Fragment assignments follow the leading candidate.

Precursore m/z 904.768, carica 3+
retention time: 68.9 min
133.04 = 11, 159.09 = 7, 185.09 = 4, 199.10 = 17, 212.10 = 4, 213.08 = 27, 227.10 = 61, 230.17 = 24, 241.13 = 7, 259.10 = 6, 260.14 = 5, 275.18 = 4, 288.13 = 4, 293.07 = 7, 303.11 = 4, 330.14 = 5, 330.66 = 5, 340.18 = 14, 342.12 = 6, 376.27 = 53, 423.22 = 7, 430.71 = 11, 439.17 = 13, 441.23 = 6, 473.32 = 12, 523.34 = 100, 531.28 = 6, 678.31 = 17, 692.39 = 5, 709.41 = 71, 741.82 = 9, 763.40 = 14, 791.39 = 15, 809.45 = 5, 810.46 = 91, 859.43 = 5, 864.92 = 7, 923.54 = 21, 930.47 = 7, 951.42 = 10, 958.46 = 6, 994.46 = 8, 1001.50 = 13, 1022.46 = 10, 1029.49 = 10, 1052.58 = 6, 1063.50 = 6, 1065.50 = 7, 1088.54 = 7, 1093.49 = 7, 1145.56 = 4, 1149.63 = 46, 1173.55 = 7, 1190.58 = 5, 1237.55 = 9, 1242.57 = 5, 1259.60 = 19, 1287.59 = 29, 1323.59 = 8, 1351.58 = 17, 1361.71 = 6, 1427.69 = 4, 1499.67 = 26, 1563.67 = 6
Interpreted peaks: y(1) 376.27, y(2) 523.34, y(3) 709.41, y(4) 810.46, y(5) 923.54, y(6) 1052.58, y(7) 1149.63, y(9) 1361.71, b(5) 531.28, b(6) 678.31, b(7) 791.39, b(8) 951.42, b(9) 1022.46, b(10) 1093.49, b(12) 1237.55, b(13) 1351.58, b(15) 1563.67, y(3)-NH3 692.39, b(2)-NH3 241.13, b(6)-H2O++ 330.66, b(9)-CH4SO 958.46, b(10)-CH4SO 1029.49, b(12)-CH4SO 1173.55, b(13)-CH4SO 1287.59, b(15)-CH4SO 1499.67, a(7) 763.40, a(9) 994.46, a(10) 1065.50, a(13) 1323.59, internal PD-CO 185.09, internal PE-CO 199.10, internal NP 212.10, internal PD 213.08, internal PE 227.10, internal SGN 259.10, internal TW-CO 260.14, internal TW 288.13, internal C[+57.0215]AA 303.11, internal ASGN 330.14, internal PEI 340.18, internal DPE 342.12, internal PDPE 439.17, internal PEIT 441.23, imm. C(cam) 133.04, imm. W 159.09, whole tag 230.17
Candidate: TRTATM[+15.9949]LC[+57.0215]AASGNPDPEITWFK[+229.1629] (high)
Modifications: oxidation on M6, carbamidomethylation on C8 and a TMT 6/10/11-plex tag on K22 | Formula: C115[13C]4H187N30[15N]O37S2 | Theoretical neutral mass: 2711.3250 Da | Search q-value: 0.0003

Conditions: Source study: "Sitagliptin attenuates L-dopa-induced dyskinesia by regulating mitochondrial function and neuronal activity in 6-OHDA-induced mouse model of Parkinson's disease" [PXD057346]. Taxon: Mus musculus. The study tests whether sitagliptin, an antidiabetic drug, reduces L-dopa-induced dyskinesia in a mouse model of Parkinson's disease made by unilateral 6-OHDA lesion. Lesioned mice received L-dopa with vehicle or with sitagliptin for 11 days, and striatal proteomes were compared by TMT 11-plex labelling with high-pH fractionation. Experimental condition: run type: fraction series; material: striatum; mixed conditions: vehicle + L-dopa and sitagliptin + L-dopa; fraction: fraction 01. The proteins had been digested by trypsin. Acquisition: HCD on Orbitrap Exploris 240.